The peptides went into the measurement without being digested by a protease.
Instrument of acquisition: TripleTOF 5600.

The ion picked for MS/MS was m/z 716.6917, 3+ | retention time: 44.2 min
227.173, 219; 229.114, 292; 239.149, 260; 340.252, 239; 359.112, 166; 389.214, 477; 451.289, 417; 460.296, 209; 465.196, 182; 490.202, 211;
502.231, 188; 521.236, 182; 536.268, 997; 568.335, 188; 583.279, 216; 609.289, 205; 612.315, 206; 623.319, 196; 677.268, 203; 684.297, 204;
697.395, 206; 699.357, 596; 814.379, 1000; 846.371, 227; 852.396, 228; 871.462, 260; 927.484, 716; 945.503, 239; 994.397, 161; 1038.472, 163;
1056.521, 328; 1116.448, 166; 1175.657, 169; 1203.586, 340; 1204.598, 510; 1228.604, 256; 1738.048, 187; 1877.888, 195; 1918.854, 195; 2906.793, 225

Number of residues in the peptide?
Its length is 17 residues.

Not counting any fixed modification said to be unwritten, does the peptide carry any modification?
No, none to report.

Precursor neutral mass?
Using (m/z − 1.00728) × 3, the mass is 2147.053 Da.

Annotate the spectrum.
536.268 -> y4 | 699.357 -> y5 | 814.379 -> y6 | 1056.521 -> y8 | 1203.586 -> y9 | 227.173 -> b2 | 568.335 -> b5 | 697.395 -> b6 | 945.503 -> b8 | 1038.472 -> y8-H2O | 927.484 -> b8-H2O | 1204.598 -> b10-NH3 | 521.236 -> int(ELDY)

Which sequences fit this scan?
LINNLETFFELDYPKYE
Chance of being right: 99%

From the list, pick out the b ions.
b2, b5, b6 and b8.

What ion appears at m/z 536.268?
At m/z 536.268: y4, corresponding to the last 4 residues (PKYE), charge 1+.